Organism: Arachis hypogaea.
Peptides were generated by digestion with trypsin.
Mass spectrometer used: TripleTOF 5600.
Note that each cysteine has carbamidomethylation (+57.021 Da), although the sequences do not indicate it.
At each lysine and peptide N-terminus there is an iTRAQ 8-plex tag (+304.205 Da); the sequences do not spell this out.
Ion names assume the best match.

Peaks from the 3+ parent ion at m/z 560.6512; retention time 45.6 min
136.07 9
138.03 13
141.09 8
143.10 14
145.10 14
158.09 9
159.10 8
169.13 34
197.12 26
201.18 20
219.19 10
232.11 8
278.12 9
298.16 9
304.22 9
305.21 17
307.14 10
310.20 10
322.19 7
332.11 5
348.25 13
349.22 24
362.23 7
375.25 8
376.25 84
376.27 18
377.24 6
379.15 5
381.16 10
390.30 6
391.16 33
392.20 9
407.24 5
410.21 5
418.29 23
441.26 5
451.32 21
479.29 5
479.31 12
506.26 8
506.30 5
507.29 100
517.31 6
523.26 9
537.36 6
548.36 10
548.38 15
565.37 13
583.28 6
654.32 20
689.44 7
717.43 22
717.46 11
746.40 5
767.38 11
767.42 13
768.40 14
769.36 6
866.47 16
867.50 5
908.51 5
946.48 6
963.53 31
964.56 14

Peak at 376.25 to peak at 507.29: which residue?
A gap of 131.04 fits methionine (M), residue mass 131.04.

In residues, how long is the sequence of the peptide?
The peptide is 12 residues long.

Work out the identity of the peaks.
507.29: b2
376.25: b1
963.53: y8
717.43: b4
866.47: y7
348.25: a1
767.38: y6
392.20: y3-NH3
523.26: y4
322.19: y2
946.48: y8-NH3

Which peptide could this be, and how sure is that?
* AMPLPVLMNSFR (99%)

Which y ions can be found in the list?
y2, y4, y6, y7 and y8.